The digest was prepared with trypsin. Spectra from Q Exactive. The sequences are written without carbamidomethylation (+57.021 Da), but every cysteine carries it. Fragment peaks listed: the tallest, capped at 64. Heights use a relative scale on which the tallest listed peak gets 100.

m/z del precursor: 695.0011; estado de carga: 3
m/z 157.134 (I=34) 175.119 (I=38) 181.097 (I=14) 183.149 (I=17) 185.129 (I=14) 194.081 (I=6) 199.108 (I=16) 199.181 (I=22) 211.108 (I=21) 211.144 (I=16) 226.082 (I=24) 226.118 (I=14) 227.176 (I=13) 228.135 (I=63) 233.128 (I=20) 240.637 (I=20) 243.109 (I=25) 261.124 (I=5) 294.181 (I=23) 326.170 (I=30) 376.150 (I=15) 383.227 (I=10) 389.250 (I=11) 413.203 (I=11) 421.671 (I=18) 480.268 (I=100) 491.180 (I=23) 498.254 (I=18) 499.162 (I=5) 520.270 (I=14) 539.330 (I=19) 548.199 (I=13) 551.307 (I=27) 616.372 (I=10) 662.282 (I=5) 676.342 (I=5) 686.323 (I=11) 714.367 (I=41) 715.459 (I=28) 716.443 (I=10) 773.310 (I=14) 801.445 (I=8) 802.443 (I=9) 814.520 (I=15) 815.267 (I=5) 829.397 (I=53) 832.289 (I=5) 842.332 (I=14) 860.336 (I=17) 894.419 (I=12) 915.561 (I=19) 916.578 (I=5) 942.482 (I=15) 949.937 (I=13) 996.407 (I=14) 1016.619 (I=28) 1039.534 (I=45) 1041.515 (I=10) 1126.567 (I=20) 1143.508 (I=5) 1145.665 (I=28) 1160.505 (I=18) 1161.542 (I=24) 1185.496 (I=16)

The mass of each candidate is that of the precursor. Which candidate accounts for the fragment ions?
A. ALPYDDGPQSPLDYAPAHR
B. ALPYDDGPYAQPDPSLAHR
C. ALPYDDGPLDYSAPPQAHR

Option A. The matched b and y ions number 13 for A, 4 for B and 4 for C.

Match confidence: very high, 99%
Matched peaks: 480.268 y4, 829.397 y7, 1039.534 y9, 714.367 y6, 175.119 y1, 157.134 a2, 326.170 int PLD, 551.307 y5, 491.180 int PYDD, 240.637 y4 2+, 1126.567 y10, 942.482 y8, 376.150 int PYD, 520.270 y9 2+, 185.129 b2, 548.199 int PYDDG, 949.937 y17 2+, 413.203 int SPLD, 676.342 y12 2+